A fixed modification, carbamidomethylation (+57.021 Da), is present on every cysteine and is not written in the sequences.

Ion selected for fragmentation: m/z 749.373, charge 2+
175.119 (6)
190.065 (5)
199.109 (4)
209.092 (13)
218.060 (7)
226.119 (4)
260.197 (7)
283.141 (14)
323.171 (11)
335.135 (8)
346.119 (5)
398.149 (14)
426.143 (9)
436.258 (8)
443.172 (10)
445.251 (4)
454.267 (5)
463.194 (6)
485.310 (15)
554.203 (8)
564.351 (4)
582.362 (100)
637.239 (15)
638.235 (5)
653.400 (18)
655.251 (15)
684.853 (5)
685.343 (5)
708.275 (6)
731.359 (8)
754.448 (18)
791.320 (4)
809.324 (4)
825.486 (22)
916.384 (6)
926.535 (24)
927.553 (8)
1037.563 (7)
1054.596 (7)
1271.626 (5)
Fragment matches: y2 260.197 | y4 485.310 | y5 582.362 | y6 653.400 | y7 754.448 | y8 825.486 | y9 926.535 | y10 1054.596 | y13^2 684.853 | b9 916.384 | y10-NH3 1037.563 | b2-H2O 209.092 | b4-H2O 426.143 | b5-H2O 554.203 | b6-H2O 655.251 | a2 199.109 | GC-CO internal 190.065 | GC internal 218.060 | PQ internal 226.119 | PPQ internal 323.171 | GCQ internal 346.119 | PPQI internal 436.258 | PGCQ internal 443.172
Best match: EPGCQTATAPPQIK (confidence 99%)
Mods: only the fixed ones | Calculated mass: 1496.7293 Da | Intensity explained: 73% | Bonds covered: 9 of 13 | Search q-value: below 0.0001

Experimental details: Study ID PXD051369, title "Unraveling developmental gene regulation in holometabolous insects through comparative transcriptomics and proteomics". The sample was sourced from Bombyx mori. Recorded for this sample: material: whole animal; time: pupa, day 3 post-pupation; stage: pupa. The peptides come from proteins digested with trypsin. The measurements used Orbitrap Exploris 480 as the mass spectrometer and HCD for fragmentation.